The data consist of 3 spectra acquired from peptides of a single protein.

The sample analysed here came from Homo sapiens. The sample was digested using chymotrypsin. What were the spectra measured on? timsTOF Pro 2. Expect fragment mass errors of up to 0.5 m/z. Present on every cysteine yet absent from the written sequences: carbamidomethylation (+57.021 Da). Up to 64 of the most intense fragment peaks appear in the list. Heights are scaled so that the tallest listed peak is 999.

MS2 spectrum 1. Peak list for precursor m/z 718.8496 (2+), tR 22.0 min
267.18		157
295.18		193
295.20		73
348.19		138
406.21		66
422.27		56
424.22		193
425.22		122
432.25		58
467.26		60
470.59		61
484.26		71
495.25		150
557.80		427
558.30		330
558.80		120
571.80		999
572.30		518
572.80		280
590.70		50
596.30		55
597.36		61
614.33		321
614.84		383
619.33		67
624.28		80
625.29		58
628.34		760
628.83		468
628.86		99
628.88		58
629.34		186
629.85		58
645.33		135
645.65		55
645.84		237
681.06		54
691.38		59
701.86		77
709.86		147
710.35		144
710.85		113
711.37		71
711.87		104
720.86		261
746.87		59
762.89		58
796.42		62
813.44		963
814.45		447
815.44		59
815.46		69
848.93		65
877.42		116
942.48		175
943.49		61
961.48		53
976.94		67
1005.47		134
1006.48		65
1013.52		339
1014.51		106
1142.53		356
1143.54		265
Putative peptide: FFEAEPRQHLY
Confidence: 0.99
Labelled peaks: y3+ = 432.25, y6+ = 813.44, y7+ = 942.48, y8+ = 1013.52, y9+ = 1142.53, y10++ = 645.33, b3+ = 424.22, b4+ = 495.25, b5+ = 624.28, b7+ = 877.42, b8+ = 1005.47, b10++ = 628.34, y6-NH3+ = 796.42, b3-H2O+ = 406.21, a2+ = 267.18, a4+ = 467.26, a5+ = 596.30, y2+ or b2+ = 295.18, y9++ or b9++ = 571.80, prec-H2O++ = 709.86, y6+ iso1 = 814.45, y7+ iso1 = 943.49, b8+ iso1 = 1006.48, y8+ iso1 = 1014.51, y9+ iso1 = 1143.54

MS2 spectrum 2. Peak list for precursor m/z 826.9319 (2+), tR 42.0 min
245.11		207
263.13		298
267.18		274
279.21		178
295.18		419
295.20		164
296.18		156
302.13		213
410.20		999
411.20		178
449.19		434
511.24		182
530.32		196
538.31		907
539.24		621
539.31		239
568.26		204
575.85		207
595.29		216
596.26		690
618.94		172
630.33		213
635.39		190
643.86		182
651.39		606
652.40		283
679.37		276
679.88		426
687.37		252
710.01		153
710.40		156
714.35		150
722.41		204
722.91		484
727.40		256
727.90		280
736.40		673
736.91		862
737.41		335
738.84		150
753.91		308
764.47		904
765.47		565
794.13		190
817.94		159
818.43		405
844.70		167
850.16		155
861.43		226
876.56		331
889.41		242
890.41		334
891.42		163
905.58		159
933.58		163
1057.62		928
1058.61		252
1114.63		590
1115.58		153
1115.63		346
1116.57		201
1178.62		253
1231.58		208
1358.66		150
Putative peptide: FFDEGPPVLLDKIY
Confidence: 0.99
Labelled peaks: y4+ = 538.31, y5+ = 651.39, y6+ = 764.47, y9+ = 1057.62, y10+ = 1114.63, b3+ = 410.20, b5+ = 596.26, b8+ = 889.41, b13++ = 736.40, a2+ = 267.18, a4+ = 511.24, a5+ = 568.26, a8+ = 861.43, y2+ or b2+ = 295.18, y12++ or b12++ = 679.88, y12+ or b12+ = 1358.66, prec-H2O++ = 817.94, b3+ iso1 = 411.20, y5+ iso1 = 652.40, y6+ iso1 = 765.47, y9+ iso1 = 1058.61

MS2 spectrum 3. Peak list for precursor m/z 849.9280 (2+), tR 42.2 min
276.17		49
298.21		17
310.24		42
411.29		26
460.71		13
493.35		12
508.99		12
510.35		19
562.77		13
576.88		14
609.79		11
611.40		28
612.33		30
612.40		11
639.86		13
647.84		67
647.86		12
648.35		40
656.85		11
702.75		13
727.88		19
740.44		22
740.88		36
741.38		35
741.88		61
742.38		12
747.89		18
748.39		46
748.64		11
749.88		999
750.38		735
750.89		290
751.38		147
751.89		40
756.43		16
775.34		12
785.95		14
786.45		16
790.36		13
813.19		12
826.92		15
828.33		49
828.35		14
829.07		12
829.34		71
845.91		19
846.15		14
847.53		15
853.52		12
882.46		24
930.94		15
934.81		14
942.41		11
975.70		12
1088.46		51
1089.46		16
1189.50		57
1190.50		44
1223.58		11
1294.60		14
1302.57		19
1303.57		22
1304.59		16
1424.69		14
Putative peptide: TVPVLTFIDNHGEAW
Confidence: 0.99
Labelled peaks: y2+ = 276.17, y7+ = 828.33, y9+ = 1088.46, y10+ = 1189.50, y13++ = 749.88, b6+ = 611.40, b12++ = 647.84, y13-H2O++ = 740.88, b7-H2O+ = 740.44, y9+ iso1 = 1089.46, y10+ iso1 = 1190.50

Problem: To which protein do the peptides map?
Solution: Retinol-binding protein 3 (RBP3, P10745).

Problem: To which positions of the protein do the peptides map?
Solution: TVPVLTFIDNHGEAW (592-606), FFEAEPRQHLY (800-810), FFDEGPPVLLDKIY (1099-1112).

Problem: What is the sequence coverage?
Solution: Out of 1247 residues, 40; that is 3%.